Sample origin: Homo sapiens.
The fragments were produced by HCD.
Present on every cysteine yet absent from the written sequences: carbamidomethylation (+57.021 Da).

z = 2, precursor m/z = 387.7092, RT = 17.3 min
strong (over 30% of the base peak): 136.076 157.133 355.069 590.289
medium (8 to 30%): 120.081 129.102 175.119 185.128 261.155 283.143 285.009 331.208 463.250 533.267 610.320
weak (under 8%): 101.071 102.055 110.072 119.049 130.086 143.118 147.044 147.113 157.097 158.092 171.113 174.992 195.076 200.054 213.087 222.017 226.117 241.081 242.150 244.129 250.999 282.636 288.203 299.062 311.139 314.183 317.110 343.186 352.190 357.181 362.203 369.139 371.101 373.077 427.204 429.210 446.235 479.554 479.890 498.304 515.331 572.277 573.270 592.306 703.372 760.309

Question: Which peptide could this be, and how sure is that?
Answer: ALGSDGVR - very strong

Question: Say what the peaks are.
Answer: {"internal GV-28": 129.102, "internal LG-28": 143.118, "internal GV": 157.097, "a2": 157.133, "y1-17": 158.092, "internal LG": 171.113, "y1": 175.119, "b2": 185.128, "b3": 242.150, "y3-17": 314.183, "internal GSDG": 317.110, "y3": 331.208, "y7-18^2": 343.186, "y7^2": 352.190, "y4-17": 429.210, "y4": 446.235, "y5": 533.267, "y6-18": 572.277, "y6": 590.289, "y7": 703.372}

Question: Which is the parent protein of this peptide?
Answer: Unconventional myosin-Ic (MYO1C, O00159), residues 26 to 33.

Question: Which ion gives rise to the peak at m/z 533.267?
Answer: The peak at m/z 533.267 is assigned to y5, which represents the last 5 residues (SDGVR), charge 1+.

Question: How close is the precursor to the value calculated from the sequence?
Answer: The calculated m/z comes out at 387.7089, for an error of +0.9 ppm.